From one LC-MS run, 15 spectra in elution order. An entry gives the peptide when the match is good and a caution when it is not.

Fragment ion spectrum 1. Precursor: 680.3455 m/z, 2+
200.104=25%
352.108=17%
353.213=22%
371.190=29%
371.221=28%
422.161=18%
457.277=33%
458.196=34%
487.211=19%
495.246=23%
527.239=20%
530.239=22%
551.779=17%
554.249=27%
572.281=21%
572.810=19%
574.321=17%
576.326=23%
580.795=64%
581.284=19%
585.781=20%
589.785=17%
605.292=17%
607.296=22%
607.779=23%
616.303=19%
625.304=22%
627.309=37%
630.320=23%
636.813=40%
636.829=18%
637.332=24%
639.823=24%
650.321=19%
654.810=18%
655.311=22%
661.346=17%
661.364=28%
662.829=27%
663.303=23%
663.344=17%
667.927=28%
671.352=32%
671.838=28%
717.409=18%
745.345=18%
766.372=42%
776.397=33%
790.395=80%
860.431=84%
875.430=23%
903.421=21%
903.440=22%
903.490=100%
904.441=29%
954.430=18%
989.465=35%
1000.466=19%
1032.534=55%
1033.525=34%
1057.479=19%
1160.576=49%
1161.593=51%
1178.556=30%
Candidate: TGVIEHEHPVNK
Est. probability: 0.99
Share of listed intensity explained: 23%
Species: Homo sapiens
Order not shown by the fragments: T1-V3, V10-N11
Peak identities:
- y4, 457.28
- y7, 860.43
- y8, 989.47
- y8++, 495.25
- y9++, 551.78
- b6, 637.33
- b7, 766.37
- b8, 903.44
- b9, 1000.47
- b11++, 607.30
- b4-H2O, 353.21
- a8, 875.43
- p-H2O++, 671.35
- p-NH3++, 671.84

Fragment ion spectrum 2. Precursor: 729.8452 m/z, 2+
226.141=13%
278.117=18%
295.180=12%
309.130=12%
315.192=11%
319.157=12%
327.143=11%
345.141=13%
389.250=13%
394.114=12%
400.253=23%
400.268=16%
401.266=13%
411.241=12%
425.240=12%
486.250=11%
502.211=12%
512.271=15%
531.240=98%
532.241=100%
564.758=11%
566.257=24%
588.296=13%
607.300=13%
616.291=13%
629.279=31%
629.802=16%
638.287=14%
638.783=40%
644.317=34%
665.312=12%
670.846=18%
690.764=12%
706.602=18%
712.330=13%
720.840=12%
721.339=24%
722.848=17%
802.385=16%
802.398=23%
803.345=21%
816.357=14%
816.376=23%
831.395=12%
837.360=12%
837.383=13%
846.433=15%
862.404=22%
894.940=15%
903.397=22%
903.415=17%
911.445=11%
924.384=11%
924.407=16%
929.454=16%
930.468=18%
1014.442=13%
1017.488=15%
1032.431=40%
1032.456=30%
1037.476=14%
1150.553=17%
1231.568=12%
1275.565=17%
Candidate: GNHIISGTC(cam)ASWR
Est. probability: 0.90
Share of listed intensity explained: 12%
Species: Homo sapiens
Order not shown by the fragments: G1-N2, G7-R13
Peak identities:
- y7, 837.36
- y8, 924.41
- y9, 1037.48
- y10, 1150.55
- y11++, 644.32
- b3, 309.13
- p-H2O++, 720.84
- p-NH3++, 721.34
Another precursor seems to contribute: LASGVEGSDIPDDGK [z=2] - y5 531.24, y9 903.40, b10 929.45, y13 1275.57

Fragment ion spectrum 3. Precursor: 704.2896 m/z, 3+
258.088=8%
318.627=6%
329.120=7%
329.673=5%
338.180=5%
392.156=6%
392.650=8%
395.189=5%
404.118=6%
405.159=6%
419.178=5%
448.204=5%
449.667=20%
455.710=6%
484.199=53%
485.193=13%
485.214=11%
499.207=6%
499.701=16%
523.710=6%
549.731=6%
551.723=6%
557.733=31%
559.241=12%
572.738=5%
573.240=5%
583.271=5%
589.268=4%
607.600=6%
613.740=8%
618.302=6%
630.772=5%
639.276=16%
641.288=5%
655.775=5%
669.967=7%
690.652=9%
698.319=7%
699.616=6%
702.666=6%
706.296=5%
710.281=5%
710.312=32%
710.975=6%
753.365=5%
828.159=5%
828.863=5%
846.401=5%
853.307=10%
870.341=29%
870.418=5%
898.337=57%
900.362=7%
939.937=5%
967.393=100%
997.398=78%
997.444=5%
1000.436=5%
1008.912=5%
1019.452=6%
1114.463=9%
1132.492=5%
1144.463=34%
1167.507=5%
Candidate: LHGEGC(cam)EDVFPC(cam)AGSC(cam)TSK
Est. probability: 0.90
Share of listed intensity explained: 65%
Species: Homo sapiens
Order not shown by the fragments: L1-E7, G14-K19
Peak identities:
- y6, 639.28
- y7, 710.31
- y8, 870.34
- y9, 967.39
- y9++, 484.20
- y10, 1114.46
- y10++, 557.73
- b7++, 392.16
- b8, 898.34
- b8++, 449.67
- b9, 997.40
- b9++, 499.21
- b10, 1144.46
- b10++, 572.74
- y8-NH3, 853.31
- y12-H2O++, 655.78
- b6-H2O++, 318.63
- int(PC(cam)), 258.09
- int(FPC(cam)), 405.16
- b10++ isotope, 573.24

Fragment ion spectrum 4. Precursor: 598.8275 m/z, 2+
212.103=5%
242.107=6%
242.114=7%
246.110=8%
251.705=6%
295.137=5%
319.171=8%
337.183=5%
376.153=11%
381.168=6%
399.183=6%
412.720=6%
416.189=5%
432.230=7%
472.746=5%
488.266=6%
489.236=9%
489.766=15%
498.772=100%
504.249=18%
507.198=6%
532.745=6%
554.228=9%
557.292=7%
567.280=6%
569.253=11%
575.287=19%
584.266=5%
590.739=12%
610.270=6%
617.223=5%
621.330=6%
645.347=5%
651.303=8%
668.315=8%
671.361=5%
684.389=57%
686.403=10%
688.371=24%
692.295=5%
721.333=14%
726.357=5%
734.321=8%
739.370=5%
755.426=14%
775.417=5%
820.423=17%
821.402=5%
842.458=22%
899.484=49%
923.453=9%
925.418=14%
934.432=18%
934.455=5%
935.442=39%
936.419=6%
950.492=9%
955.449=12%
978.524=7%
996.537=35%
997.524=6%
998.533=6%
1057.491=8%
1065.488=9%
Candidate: SLPGSAPPLTEK
Est. probability: 0.90
Share of listed intensity explained: 39%
Species: Homo sapiens
Order not shown by the fragments: S1-L2, P7-K12
Peak identities:
- y6, 684.39
- y7, 755.43
- y8, 842.46
- y9, 899.48
- y10, 996.54
- y10++, 498.77
- y10-H2O, 978.52
- y10-H2O++, 489.77
- b4-H2O, 337.18
- int(PGS), 242.11
Another precursor seems to contribute: M(ox)IDMLAANSGR [z=2] - y3 319.17, b3 376.15, y5 504.25, y6 575.29, y7 688.37

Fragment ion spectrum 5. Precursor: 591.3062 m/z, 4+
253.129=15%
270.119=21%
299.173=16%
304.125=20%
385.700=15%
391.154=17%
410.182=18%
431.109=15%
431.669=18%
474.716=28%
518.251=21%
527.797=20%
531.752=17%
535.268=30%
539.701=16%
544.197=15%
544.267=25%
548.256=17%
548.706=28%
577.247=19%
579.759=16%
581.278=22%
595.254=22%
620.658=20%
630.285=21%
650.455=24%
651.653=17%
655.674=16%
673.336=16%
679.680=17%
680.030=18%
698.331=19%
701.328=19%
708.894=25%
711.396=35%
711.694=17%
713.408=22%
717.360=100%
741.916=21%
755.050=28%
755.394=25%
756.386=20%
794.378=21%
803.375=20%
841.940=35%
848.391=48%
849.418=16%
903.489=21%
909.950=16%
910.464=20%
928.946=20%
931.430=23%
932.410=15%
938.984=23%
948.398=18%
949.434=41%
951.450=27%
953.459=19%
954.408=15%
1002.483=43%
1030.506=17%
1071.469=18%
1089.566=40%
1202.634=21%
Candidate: VLDASGHHETLIGEEQRPVFK
Est. probability: 0.90
Share of listed intensity explained: 21%
Species: Homo sapiens
Order not shown by the fragments: D3-S5, H8-E9, T10-L11, G13-E14, E15-K21
Peak identities:
- y7, 903.49
- y9, 1089.57
- y10, 1202.63
- y12++, 708.89
- y14++, 841.94
- y15++, 910.46
- y16++, 938.98
- y19+++, 717.36
- y20+++, 755.05

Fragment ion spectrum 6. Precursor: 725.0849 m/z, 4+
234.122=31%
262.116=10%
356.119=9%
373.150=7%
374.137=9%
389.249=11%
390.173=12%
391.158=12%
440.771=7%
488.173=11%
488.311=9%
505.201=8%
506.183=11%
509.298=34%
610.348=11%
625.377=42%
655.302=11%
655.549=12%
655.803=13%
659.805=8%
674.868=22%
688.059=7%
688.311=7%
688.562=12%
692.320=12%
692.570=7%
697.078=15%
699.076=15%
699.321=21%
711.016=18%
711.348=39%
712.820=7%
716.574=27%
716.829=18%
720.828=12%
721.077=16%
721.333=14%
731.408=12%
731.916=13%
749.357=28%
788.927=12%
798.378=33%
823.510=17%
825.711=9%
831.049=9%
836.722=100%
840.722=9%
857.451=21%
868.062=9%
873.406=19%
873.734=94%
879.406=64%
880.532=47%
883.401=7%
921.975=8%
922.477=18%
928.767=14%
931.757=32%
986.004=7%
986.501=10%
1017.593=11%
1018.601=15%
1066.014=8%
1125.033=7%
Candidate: NFQDFDC(cam)QEHDIETTHGVVHVTIR
Est. probability: 0.99
Share of listed intensity explained: 64%
Species: Homo sapiens
Order not shown by the fragments: N1-F2, T22-R24
Peak identities:
- y3, 389.25
- y4, 488.31
- y5, 625.38
- y7, 823.51
- y8, 880.53
- y8++, 440.77
- y9, 1017.59
- y9++, 509.30
- y11++, 610.35
- y12++, 674.87
- y13++, 731.41
- y14++, 788.93
- y15++, 857.45
- y16++, 921.98
- y17++, 986.00
- y18++, 1066.01
- y18+++, 711.02
- y19+++, 749.36
- y20+++, 798.38
- y21+++, 836.72
- y22+++, 879.41
- y22++++, 659.81
- b2, 262.12
- b3, 390.17
- b4, 505.20
- b3-NH3, 373.15
- b4-NH3, 488.17
- a2, 234.12
- p-NH3++++, 720.83
- int(FQD), 391.16
- int(QDFD), 506.18
- y18+++ isotope, 711.35
- p-NH3++++ isotope, 721.08
- p-NH3++++ 2nd isotope, 721.33
- y13++ isotope, 731.92
- y16++ isotope, 922.48
- y17++ isotope, 986.50

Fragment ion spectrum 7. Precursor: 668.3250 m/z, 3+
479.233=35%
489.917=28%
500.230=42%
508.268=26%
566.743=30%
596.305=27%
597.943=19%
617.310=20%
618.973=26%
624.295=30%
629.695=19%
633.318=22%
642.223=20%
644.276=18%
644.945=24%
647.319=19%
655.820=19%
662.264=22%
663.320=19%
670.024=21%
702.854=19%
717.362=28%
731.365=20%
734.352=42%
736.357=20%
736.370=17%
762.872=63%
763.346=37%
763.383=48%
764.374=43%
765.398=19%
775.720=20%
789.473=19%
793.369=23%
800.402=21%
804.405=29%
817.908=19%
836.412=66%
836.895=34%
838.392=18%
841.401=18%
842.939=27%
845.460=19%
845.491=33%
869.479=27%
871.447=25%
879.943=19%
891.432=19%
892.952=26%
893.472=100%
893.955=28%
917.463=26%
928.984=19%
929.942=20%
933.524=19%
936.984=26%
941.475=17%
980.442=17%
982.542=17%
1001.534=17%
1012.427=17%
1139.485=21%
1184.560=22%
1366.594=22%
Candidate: MSIFGHSM(ox)GGHGALIC(cam)ALK
Est. probability: 0.90
Share of listed intensity explained: 18%
Species: Homo sapiens
Order not shown by the fragments: M1-S2, H6-G10, G12-K19
Peak identities:
- y8, 845.49
- y9, 982.54
- y14++, 734.35
- y15++, 762.87
- y16++, 836.41
- y17++, 892.95
- b4, 479.23
- y16-CH4SO++, 804.41

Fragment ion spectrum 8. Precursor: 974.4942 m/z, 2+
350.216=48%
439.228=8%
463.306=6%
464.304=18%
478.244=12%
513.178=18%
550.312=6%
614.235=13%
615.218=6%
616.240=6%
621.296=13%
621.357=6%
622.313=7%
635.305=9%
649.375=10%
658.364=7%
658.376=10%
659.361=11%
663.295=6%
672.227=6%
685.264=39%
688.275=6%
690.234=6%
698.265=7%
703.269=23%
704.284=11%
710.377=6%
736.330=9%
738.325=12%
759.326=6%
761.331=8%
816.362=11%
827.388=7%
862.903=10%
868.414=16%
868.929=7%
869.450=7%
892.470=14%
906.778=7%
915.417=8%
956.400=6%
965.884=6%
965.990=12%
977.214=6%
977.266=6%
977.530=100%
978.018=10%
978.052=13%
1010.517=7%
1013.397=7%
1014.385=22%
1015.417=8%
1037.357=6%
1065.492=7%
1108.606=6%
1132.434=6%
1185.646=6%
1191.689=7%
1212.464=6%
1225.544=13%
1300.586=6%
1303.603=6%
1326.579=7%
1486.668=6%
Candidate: LVHLWSSDSHQPLWSR
Est. probability: 0.90
Share of listed intensity explained: 15%
Species: Homo sapiens
Order not shown by the fragments: L1-V2, S6-D8, S9-Q11, P12-R16
Peak identities:
- y5, 658.36
- y8, 1010.52
- y14++, 868.41
- b3, 350.22
- b4, 463.31
- b5, 649.38
- p-NH3++, 965.99

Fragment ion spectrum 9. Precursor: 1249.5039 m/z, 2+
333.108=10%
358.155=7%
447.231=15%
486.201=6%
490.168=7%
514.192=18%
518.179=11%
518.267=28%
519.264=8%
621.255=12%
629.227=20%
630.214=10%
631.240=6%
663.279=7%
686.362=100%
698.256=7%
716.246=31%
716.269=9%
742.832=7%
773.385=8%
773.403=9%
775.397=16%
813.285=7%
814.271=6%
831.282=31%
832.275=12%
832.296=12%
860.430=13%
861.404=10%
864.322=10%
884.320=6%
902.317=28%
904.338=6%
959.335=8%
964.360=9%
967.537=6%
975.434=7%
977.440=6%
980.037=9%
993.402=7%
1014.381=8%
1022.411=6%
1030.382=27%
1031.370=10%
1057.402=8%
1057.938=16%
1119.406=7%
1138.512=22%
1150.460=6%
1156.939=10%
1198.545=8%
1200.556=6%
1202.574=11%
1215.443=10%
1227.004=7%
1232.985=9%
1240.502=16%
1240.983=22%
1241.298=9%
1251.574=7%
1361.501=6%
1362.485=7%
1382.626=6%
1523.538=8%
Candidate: (pyro)-QC(cam)LEDSDAGASNEYDSSPAAWNK
Est. probability: 0.99
Share of listed intensity explained: 55%
Species: Homo sapiens
Order not shown by the fragments: Q1-E4, S11-E13, P18-A19, W21-K23
Peak identities:
- y3, 447.23
- y4, 518.27
- y6, 686.36
- y7, 773.40
- y8, 860.43
- y9, 975.43
- y10, 1138.51
- b4, 514.19
- b5, 629.23
- b6, 716.25
- b7, 831.28
- b8, 902.32
- b9, 959.34
- b10, 1030.38
- b14, 1523.54
- b6-H2O, 698.26
- b7-H2O, 813.29
- b7-NH3, 814.27
- b8-H2O, 884.32
- a4, 486.20
- p-H2O++, 1240.50
- p-NH3++, 1240.98

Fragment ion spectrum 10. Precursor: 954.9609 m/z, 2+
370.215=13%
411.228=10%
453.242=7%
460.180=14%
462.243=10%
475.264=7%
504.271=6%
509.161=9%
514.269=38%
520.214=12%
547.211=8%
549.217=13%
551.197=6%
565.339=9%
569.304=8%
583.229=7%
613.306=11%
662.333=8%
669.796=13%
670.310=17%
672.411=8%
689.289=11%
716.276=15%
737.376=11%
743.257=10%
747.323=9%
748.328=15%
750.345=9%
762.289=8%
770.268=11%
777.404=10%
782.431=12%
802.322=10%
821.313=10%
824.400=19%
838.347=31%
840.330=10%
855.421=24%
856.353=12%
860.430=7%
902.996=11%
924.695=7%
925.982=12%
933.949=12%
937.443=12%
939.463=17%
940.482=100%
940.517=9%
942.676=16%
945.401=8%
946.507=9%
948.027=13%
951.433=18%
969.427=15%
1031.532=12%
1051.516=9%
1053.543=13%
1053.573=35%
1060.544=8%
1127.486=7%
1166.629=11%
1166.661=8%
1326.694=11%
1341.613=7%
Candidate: SSSSSFC(cam)IIPSLETHTR
Est. probability: 0.90
Share of listed intensity explained: 37%
Species: Homo sapiens
Order not shown by the fragments: P10-E13, T14-R17
Peak identities:
- y4, 514.27
- y8, 940.48
- y9, 1053.57
- y10, 1166.66
- y11, 1326.69
- y12++, 737.38
- y14++, 824.40
- b6, 583.23
- b7, 743.26
- b8, 856.35
- b9, 969.43
- b8-H2O, 838.35
- b9-H2O, 951.43

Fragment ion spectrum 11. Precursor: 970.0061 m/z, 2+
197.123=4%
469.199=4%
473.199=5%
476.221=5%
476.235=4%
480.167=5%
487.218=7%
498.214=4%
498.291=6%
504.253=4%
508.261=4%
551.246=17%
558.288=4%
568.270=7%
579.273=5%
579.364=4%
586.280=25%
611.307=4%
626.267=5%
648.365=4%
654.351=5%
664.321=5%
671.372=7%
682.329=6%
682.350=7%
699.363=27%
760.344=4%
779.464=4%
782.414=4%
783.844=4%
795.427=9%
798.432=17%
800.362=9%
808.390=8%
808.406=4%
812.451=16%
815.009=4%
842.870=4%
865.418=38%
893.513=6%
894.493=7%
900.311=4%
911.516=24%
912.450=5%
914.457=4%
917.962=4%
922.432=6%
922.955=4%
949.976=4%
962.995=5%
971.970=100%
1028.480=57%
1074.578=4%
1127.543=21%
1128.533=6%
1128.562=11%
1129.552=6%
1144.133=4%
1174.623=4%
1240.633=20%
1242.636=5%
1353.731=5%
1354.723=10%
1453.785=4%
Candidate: ISNGDVILVYGC(cam)SSLVSR
Est. probability: 0.90
Share of listed intensity explained: 47%
Species: Homo sapiens
Order not shown by the fragments: I1-D5, S13-R18
Peak identities:
- y6, 648.37
- y7, 808.39
- y8, 865.42
- y9, 1028.48
- y10, 1127.54
- y11, 1240.63
- y12, 1353.73
- b5, 487.22
- b6, 586.28
- b7, 699.36
- b8, 812.45
- b9, 911.52
- b10, 1074.58
- b5-H2O, 469.20
- b6-H2O, 568.27
- b8-NH3, 795.43
- b9-H2O, 893.51
- b9-NH3, 894.49
- a6, 558.29
- a7, 671.37

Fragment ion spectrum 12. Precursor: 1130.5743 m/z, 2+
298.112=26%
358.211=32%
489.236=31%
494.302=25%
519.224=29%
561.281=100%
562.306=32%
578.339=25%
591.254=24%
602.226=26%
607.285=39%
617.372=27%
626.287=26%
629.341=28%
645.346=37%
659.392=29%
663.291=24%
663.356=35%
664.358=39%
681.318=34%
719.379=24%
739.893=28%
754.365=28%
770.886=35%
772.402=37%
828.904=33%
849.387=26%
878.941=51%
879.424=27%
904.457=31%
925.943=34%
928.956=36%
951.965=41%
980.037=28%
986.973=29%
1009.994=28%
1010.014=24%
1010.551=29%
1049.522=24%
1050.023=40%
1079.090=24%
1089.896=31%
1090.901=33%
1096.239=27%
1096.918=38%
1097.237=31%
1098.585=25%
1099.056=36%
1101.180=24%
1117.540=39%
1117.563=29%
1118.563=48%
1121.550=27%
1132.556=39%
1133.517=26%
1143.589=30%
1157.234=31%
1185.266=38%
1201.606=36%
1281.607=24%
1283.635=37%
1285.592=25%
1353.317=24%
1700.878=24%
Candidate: IMLFTGGPPTQGPGM(ox)VVGDELK
Est. probability: 0.60
Other contenders: another sequence or form (confidence 0.40)
Peak identities:
- y5, 561.28
- y11, 1117.56
- y15++, 770.89
- y19++, 951.97
- b3, 358.21
- b6, 663.36
- b11, 1143.59
- b6-H2O, 645.35
- p-H2O++, 1121.55

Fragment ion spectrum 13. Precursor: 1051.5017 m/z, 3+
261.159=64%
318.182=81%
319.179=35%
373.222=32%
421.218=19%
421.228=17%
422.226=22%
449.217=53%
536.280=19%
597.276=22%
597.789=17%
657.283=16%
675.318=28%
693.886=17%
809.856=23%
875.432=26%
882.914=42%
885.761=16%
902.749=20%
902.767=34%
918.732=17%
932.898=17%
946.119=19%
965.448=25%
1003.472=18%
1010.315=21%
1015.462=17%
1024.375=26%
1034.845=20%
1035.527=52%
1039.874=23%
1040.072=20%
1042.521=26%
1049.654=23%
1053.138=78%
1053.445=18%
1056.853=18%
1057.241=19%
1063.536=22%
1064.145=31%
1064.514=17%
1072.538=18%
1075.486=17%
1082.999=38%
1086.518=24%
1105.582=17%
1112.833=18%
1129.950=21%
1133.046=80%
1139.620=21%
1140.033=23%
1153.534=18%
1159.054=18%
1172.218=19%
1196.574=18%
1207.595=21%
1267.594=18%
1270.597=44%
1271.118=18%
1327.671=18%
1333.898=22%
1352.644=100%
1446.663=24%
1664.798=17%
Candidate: FIGMPESLLYC(cam)SLHDPVSPC(cam)PAGYVTNK
Est. probability: 0.90
Share of listed intensity explained: 26%
Species: Homo sapiens
Order not shown by the fragments: F1-I2, P5-E6, S7-L8, Y10-V17, S18-T26, N27-K28
Peak identities:
- y11++, 597.28
- y19++, 1083.00
- y24++, 1352.64
- b2, 261.16
- b3, 318.18
- b4, 449.22
- b6, 675.32
- b8, 875.43
- b26++, 1446.66
- a4, 421.23

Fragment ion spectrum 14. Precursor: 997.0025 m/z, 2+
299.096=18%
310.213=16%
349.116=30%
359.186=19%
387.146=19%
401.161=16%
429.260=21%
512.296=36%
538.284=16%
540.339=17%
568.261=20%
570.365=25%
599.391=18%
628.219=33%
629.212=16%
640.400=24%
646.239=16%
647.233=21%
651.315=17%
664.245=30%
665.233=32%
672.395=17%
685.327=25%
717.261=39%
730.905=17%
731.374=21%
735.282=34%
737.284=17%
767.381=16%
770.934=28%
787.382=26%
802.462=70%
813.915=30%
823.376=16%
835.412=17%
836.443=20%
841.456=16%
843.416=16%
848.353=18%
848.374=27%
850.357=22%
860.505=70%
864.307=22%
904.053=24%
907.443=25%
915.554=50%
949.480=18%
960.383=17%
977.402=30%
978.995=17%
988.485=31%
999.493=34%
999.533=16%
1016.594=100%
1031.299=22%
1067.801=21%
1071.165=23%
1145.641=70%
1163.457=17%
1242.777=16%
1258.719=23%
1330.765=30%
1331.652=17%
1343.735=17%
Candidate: ESC(cam)TWALETLGGLDTIVK
Est. probability: 0.90
Share of listed intensity explained: 32%
Species: Homo sapiens
Order not shown by the fragments: E1-W5, G11-K18
Peak identities:
- y8, 802.46
- y9, 915.55
- y10, 1016.59
- y11, 1145.64
- y12, 1258.72
- b5, 664.25
- b6, 735.28
- b7, 848.35
- b8, 977.40
- b5-H2O, 646.24
- b6-H2O, 717.26
- a3, 349.12
- p-NH3++, 988.49

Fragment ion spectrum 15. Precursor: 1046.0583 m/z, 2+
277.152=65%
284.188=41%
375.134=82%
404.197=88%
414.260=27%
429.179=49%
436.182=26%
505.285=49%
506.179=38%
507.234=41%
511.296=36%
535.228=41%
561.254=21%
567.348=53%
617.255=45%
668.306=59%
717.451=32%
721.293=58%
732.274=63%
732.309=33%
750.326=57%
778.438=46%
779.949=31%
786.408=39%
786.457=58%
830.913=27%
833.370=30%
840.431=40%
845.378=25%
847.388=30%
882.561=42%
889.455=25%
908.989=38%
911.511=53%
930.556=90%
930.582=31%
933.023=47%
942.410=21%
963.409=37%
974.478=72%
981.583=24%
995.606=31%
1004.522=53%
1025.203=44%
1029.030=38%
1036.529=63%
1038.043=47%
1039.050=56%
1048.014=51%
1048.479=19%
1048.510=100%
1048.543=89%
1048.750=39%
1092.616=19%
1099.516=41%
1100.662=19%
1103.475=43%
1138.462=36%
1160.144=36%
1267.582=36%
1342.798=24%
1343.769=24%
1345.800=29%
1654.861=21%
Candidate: FQQMDVLEGLNVLVTISGK
Est. probability: 0.90
Share of listed intensity explained: 13%
Order not shown by the fragments: F1-Q3, D5-V6, L7-E8, N11-V12, L13-K19
Peak identities:
- y7, 717.45
- y9, 930.56
- y11, 1100.66
- y13, 1342.80
- b3, 404.20
- b4, 535.23
- b9, 1048.48
- b6-NH3, 732.31
- b7-NH3, 845.38

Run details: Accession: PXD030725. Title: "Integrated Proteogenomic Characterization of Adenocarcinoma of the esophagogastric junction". Species of origin: Homo sapiens. Sample conditions: material: esophagogastric junction tissue. The digesting enzyme was trypsin. The instrument in this experiment was autoflex.